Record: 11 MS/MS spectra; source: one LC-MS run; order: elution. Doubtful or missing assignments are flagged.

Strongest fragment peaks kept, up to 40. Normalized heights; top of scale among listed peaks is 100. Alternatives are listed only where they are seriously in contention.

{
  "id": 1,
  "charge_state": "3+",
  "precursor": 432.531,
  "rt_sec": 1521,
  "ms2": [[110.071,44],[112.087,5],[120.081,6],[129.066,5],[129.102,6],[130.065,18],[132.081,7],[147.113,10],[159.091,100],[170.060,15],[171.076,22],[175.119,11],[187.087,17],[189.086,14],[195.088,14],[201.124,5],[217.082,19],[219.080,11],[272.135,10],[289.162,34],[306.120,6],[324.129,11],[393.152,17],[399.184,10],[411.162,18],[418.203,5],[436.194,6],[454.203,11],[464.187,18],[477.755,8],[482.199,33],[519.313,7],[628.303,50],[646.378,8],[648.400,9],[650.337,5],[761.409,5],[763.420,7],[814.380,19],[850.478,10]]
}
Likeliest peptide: unassigned

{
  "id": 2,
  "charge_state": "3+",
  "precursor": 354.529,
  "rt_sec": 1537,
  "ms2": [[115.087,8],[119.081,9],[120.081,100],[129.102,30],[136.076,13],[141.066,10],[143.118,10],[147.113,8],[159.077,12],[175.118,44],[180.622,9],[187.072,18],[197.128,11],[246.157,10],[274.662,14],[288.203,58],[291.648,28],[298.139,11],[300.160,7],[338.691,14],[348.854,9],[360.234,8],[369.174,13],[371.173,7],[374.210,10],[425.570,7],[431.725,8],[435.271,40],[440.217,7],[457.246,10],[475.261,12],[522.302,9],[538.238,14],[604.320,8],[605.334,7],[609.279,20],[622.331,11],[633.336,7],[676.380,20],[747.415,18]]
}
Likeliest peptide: KADAAT(-h2o)SFLR (85%)
PTMs: dehydration on T6
Fragment matches: 120.081 = imm(F), 288.203 = y2, 175.118 = y1, 435.271 = y3, 676.380 = y6, 187.072 = int(AD), 747.415 = y7, 338.691 = y6^2, 369.174 = b4-NH3, 159.077 = int(AD-CO), 298.139 = b3-NH3, 374.210 = y7^2, 457.246 = b5, 348.854 = prec-NH3^3, 522.302 = y4, 431.725 = y8^2, 440.217 = b5-NH3, 605.334 = y5

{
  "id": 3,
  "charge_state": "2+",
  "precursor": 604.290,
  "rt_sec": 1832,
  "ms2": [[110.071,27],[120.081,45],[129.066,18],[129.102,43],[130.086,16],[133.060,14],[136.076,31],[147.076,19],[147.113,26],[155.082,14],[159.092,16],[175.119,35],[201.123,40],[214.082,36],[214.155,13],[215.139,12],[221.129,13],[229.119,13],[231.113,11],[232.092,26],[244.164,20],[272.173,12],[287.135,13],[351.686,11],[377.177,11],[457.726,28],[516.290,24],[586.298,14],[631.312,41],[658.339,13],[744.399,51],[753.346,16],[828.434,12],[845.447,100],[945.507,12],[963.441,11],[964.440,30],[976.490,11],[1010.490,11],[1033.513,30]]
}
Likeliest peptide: SSGMTLDNINR (99%)
PTMs: none
Fragment matches: 845.447 = y7, 744.399 = y6, 631.312 = y5, 201.123 = int(LD-CO), 214.082 = b3-H2O, 175.119 = y1, 1033.513 = y9, 232.092 = b3, 516.290 = y4, 147.076 = a2, 229.119 = int(LD), 828.434 = y7-NH3, 215.139 = int(TL), 976.490 = y8

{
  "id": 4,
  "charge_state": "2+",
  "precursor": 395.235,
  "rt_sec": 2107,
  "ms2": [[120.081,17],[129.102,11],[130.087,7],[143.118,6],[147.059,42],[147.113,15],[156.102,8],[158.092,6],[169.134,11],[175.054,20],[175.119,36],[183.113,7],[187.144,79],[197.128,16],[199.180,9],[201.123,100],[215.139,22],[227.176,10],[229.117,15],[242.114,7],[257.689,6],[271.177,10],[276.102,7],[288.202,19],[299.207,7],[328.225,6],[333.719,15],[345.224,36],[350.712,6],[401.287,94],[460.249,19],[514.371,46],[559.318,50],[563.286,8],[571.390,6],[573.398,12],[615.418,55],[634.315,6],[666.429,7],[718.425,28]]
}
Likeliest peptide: ACTILLR (99%)
PTMs: none
Fragment matches: 401.287 = y3, 187.144 = int(TI-CO), 615.418 = y5, 514.371 = y4, 147.059 = a2, 175.119 = y1, 718.425 = y6, 215.139 = int(TI), 175.054 = b2, 288.202 = y2, 197.128 = int(TI-H2O), 227.176 = int(IL), 271.177 = y2-NH3, 199.180 = int(IL-CO), 299.207 = y5-H2O^2, 276.102 = b3, 328.225 = int(TIL), 158.092 = y1-NH3, 257.689 = y4^2, 350.712 = y6-H2O^2

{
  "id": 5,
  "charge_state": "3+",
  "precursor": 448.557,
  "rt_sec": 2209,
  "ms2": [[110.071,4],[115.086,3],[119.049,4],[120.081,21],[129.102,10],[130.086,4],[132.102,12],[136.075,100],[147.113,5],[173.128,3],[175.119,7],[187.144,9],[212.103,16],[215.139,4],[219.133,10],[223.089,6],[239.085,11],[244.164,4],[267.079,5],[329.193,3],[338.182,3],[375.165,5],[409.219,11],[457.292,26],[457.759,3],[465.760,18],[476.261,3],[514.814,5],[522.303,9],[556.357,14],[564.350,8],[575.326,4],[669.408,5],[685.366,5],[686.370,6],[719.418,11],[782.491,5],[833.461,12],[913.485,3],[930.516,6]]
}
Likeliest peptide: YCFPNYVGRPK (99%)
PTMs: none
Fragment matches: 136.075 = imm(Y), 457.292 = y4, 120.081 = imm(F), 465.760 = y8^2, 212.103 = int(PN), 556.357 = y5, 833.461 = y7, 719.418 = y6, 239.085 = a2, 129.102 = y1-H2O, 930.516 = y8, 147.113 = y1, 267.079 = b2, 375.165 = int(PNY), 244.164 = y2, 130.086 = y1-NH3, 476.261 = int(YVGR), 913.485 = y8-NH3

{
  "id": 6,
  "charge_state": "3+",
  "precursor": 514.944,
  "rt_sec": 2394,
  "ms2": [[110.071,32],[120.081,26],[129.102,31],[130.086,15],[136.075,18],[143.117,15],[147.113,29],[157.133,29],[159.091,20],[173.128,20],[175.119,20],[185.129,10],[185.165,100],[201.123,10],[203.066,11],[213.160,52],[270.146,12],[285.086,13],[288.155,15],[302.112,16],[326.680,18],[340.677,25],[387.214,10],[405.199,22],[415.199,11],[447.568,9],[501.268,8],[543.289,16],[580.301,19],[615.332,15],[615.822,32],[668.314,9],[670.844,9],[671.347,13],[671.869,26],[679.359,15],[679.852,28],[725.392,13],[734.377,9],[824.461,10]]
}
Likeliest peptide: ALQASALN(deam)AWRGQR (85%)
PTMs: deamidation on N8
Fragment matches: 615.822 = y11^2, 157.133 = a2, 679.852 = y12^2, 175.119 = y1, 159.091 = imm(W), 580.301 = y10^2, 671.347 = y12-H2O^2 iso1, 185.129 = b2, 387.214 = y6^2, 670.844 = y12-H2O^2, 501.268 = y8^2

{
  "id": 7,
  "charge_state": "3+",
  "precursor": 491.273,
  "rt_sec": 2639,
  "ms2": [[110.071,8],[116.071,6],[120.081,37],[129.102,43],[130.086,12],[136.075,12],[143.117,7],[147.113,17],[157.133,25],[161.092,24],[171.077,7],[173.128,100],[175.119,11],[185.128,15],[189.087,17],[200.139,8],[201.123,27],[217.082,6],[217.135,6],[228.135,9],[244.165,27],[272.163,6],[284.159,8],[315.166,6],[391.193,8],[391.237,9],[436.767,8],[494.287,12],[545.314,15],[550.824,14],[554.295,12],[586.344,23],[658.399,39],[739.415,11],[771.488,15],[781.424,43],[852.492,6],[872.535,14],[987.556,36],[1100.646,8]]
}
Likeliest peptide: ADLAISAITITPER with an M+1 precursor (20%); or LSLEIEQLELQR with an M+1 precursor (5%)
Different peptides fit this precursor.
Fragment matches for the leading candidate: 987.556 = y9, 586.344 = y11^2, 550.824 = y10^2, 494.287 = y9^2, 175.119 = y1, 1100.646 = y10, 272.163 = a3

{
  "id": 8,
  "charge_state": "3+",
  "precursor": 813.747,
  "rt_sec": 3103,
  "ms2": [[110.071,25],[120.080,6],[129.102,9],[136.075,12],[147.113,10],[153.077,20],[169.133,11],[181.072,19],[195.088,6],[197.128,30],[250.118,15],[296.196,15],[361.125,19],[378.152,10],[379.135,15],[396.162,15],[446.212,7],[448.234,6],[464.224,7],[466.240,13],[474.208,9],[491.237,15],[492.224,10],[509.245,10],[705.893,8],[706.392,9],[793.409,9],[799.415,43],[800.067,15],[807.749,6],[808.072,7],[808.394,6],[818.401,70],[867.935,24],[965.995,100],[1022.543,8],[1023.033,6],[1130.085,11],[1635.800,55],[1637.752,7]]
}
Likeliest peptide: (carb)-HGGTIPVVPTAEFQDRISGASEK (40%)
Fragment matches: 965.995 = y18^2, 818.401 = y15^2, 1635.800 = y15, 197.128 = int(PV), 110.071 = imm(H), 867.935 = y16^2, 153.077 = a1, 181.072 = b1, 296.196 = int(PVV), 396.162 = b4, 1130.085 = y22^2, 169.133 = int(PV-CO), 378.152 = b4-H2O, 509.245 = b5, 147.113 = y1, 129.102 = y1-H2O, 1022.543 = y19^2, 808.072 = prec-NH3^3, 120.080 = imm(F), 807.749 = prec-H2O^3

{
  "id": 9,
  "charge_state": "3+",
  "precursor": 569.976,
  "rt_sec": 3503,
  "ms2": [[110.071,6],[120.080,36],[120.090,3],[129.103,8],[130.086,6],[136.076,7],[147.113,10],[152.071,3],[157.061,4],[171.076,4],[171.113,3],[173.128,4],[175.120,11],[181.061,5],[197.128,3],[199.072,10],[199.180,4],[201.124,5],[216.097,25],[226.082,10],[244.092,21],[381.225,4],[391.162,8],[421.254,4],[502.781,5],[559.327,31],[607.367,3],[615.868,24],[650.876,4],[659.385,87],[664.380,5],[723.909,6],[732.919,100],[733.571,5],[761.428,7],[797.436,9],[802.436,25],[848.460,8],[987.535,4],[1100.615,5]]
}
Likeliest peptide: NEFSILRSPGSVVFR (99%)
PTMs: none
Fragment matches: 732.919 = y13^2, 659.385 = y12^2, 120.080 = imm(F), 559.327 = y10^2, 216.097 = a2, 615.868 = y11^2, 244.092 = b2, 175.120 = y1, 226.082 = b2-H2O, 797.436 = y14^2, 391.162 = b3, 848.460 = y8, 761.428 = y7, 723.909 = y13-H2O^2, 502.781 = y9^2, 201.124 = int(SI), 1100.615 = y10-NH3, 664.380 = y6, 421.254 = y3, 987.535 = y9-NH3, 650.876 = y12-NH3^2, 173.128 = int(SI-CO), 381.225 = y7^2, 607.367 = y5

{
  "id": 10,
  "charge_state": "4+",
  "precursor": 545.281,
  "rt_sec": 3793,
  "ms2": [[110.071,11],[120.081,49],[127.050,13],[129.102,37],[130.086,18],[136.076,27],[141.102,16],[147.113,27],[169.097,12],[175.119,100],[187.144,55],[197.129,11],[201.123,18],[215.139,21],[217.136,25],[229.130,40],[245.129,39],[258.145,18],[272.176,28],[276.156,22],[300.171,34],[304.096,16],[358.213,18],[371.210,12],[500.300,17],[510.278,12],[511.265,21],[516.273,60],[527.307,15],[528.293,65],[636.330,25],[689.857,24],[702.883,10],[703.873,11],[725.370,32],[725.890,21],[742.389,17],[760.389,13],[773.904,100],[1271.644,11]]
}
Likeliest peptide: GDMITLPAGIYHRFTLDEK with an M+1 precursor (90%)
PTMs: none
Fragment matches: 773.904 = y13^2, 516.273 = y13^3, 120.081 = imm(F), 129.102 = y1-H2O, 725.370 = y12^2, 147.113 = y1, 136.076 = imm(Y), 689.857 = y11^2, 276.156 = y2, 130.086 = y1-NH3, 258.145 = y2-H2O, 304.096 = b3, 110.071 = imm(H)

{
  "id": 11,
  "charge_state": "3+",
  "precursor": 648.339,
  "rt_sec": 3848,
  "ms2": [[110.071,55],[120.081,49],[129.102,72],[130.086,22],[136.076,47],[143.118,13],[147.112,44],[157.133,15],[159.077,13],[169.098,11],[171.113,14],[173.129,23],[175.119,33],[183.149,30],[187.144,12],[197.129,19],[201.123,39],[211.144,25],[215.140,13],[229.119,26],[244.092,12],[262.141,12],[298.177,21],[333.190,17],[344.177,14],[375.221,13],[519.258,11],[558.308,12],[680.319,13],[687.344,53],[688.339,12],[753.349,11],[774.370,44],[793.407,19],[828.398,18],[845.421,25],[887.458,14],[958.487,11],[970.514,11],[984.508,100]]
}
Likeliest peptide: QLANITM(ox)GLPLSPAADSAR with an M+1 precursor (90%)
PTMs: oxidation on M7
Fragment matches: 984.508 = y10, 687.344 = y7, 774.370 = y8, 175.119 = y1, 845.421 = b8, 298.177 = int(PLS), 828.398 = b8-NH3, 333.190 = y3, 887.458 = y9, 344.177 = y7^2, 958.487 = b9, 519.258 = y5

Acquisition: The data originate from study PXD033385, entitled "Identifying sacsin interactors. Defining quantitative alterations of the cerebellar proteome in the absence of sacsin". The study's record names Homo sapiens and Mus musculus. Experimental condition: strain: C57BL/6; material: cerebellum; genotype: wild type; extract: whole tissue lysate (8 M urea); method: Orbitrap Exploris 480. The protease here was trypsin. Tandem mass spectra were obtained by HCD.